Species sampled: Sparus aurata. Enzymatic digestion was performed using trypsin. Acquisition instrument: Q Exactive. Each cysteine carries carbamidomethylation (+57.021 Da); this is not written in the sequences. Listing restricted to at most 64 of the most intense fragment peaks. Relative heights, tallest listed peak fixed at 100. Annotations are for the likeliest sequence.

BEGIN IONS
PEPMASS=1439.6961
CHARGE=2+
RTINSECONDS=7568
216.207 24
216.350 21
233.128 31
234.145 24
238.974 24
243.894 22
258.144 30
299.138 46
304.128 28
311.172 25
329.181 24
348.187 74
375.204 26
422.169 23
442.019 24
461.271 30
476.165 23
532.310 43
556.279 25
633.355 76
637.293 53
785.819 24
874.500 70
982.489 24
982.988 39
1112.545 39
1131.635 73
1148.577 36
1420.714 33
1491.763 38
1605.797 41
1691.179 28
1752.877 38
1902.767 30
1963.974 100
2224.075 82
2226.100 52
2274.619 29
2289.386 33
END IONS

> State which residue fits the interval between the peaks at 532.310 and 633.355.
Taking the difference yields 101.045, in agreement with threonine (T), residue mass 101.048.

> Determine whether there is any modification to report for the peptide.
Nope.

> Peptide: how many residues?
Its length is 27 residues.

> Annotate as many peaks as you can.
234.145 is y2 +SK; 348.187 is y3 +N; 461.271 is y4 +I; 532.310 is y5 +A; 633.355 is y6 +T; 874.500 is y8 +LQ; 1131.635 is y11 +ASV; 1420.714 is y14 +SSD; 1491.763 is y15 +A; 1605.797 is y16 +N; 1752.877 is y17 +F; 1963.974 is y19 +PN; 982.489 is y19 2+; 2224.075 is y21 +PY; 1112.545 is y21 2+; 637.293 is b6-H2O; 299.138 is a2; 258.144 is int. GTV; 329.181 is int. GTVA; 982.988 is y19 2+ M+1

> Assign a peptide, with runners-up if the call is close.
1) YYGTVAPYPNFNASSDASVLQTAINSK (very high)

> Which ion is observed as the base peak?
The peak at m/z 1963.974 is y19: the last 19 residues (PNFNASSDASVLQTAINSK), charge 1+.

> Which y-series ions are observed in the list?
y2, y3, y4, y5, y6, y8, y11, y14, y15, y16, y17, y19 and y21.

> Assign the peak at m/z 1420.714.
mz=1420.714; ion=y14; description=the last 14 residues (SSDASVLQTAINSK), charge 1+